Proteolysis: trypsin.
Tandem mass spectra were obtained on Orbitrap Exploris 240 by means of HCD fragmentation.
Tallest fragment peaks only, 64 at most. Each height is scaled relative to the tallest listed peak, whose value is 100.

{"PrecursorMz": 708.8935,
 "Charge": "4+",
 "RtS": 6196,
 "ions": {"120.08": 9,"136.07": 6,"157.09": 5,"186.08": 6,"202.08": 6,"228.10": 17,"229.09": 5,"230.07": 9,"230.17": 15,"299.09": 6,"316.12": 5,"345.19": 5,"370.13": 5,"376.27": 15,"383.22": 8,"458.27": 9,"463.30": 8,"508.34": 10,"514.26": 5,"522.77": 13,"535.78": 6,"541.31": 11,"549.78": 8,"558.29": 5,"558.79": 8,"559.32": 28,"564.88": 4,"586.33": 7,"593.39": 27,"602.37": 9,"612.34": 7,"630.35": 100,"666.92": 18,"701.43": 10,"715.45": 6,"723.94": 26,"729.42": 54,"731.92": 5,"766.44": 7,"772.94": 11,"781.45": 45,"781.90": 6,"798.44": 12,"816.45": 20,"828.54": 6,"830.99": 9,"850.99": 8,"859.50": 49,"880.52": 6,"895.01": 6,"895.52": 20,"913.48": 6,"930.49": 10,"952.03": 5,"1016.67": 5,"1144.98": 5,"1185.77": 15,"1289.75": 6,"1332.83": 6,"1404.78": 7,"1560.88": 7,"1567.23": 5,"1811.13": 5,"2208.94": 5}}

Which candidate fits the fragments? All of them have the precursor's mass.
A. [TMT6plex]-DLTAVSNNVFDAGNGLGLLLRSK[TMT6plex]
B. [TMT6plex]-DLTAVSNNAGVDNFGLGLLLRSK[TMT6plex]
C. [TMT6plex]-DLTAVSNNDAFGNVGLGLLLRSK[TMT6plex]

B, sequence [TMT6plex]-DLTAVSNNAGVDNFGLGLLLRSK[TMT6plex].

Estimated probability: 0.99
Fragment annotation:
mz,ion
120.08,immonium F
157.09,internal GV
186.08,internal NA
202.08,internal SN
229.09,internal NN
230.07,internal DN
230.17,cleaved tag
316.12,internal SNN
345.19,b1
376.27,y1
458.27,b2
463.30,y2
508.34,y7^2+
541.31,b3-H2O
559.32,b3
564.88,y8^2+
593.39,y9^2+
602.37,y3-NH3
612.34,b4-H2O
630.35,b4
666.92,y10^2+
701.43,a5
715.45,y4-NH3
723.94,y11^2+
729.42,b5
772.94,y12-NH3^2+
781.45,y12^2+
798.44,b6-H2O
816.45,b6
828.54,y5-NH3
830.99,y13^2+
850.99,y14-NH3^2+
859.50,y14^2+
895.01,y15^2+
930.49,b7
952.03,y16^2+
1185.77,y9
1332.83,y10